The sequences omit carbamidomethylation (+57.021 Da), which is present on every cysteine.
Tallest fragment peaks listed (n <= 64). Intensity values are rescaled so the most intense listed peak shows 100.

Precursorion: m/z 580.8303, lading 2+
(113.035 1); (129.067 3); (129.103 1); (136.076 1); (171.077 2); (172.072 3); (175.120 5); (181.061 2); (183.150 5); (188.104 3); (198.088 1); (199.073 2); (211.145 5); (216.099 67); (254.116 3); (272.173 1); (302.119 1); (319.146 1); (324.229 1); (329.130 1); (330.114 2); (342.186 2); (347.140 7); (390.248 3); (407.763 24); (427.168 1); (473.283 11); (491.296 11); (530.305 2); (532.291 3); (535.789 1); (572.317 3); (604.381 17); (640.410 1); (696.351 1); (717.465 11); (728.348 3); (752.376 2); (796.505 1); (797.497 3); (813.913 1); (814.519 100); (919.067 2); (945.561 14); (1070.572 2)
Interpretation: TNMPIITSKR
Assignment confidence: almost certain, 99%
Formula: C49H89N15O15S
Share of listed intensity explained: 90%
Protein match: tRNA-splicing endonuclease subunit Sen2 (TSEN2, Q8NCE0)
Residues whose order the peaks leave open: S8-K9
Identified fragments: 175.120: y1; 183.150: internal-PI-CO; 188.104: a2; 198.088: b2-H2O; 199.073: b2-NH3; 211.145: internal-PI; 216.099: b2; 319.146: a3; 324.229: internal-PII; 329.130: b3-H2O; 330.114: b3-NH3; 342.186: internal-MPI; 347.140: b3; 390.248: y3; 407.763: y7++; 427.168: b4-NH3; 473.283: y8++; 491.296: y4; 530.305: y9++; 572.317: prec-NH3++; 604.381: y5; 640.410: internal-PIITSK; 717.465: y6; 796.505: y7-H2O; 797.497: y7-NH3; 814.519: y7; 945.561: y8

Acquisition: organism=Homo sapiens. Digestion of the proteins employed trypsin. The peptide ions were fragmented by HCD.